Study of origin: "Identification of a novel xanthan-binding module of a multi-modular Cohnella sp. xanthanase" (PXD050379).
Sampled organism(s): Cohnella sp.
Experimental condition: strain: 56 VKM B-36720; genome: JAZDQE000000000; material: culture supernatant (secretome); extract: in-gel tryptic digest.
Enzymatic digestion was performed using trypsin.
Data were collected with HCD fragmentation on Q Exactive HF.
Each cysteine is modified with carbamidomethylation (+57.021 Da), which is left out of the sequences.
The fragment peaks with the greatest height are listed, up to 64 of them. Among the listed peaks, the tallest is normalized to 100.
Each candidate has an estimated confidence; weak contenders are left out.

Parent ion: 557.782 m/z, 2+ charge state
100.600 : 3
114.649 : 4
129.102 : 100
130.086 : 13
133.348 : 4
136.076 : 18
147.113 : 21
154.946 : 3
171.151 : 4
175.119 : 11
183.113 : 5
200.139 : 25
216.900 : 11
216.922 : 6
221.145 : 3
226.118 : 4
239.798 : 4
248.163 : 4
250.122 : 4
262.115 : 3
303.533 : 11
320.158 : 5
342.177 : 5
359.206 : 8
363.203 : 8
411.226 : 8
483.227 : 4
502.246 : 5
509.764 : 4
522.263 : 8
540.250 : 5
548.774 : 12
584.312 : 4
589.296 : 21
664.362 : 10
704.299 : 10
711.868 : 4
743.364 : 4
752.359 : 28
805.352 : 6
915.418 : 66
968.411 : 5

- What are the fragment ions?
  175.12 (y1) | 359.21 (y3) | 589.30 (y5) | 752.36 (y6) | 915.42 (y7) | 522.26 (y8++) | 200.14 (b2) | 363.20 (b3) | 342.18 (y3-NH3) | 183.11 (b2-NH3) | 548.77 (p-H2O++) | 136.08 (imm(Y))

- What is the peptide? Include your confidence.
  {"AKYYTEPSR": "99%"}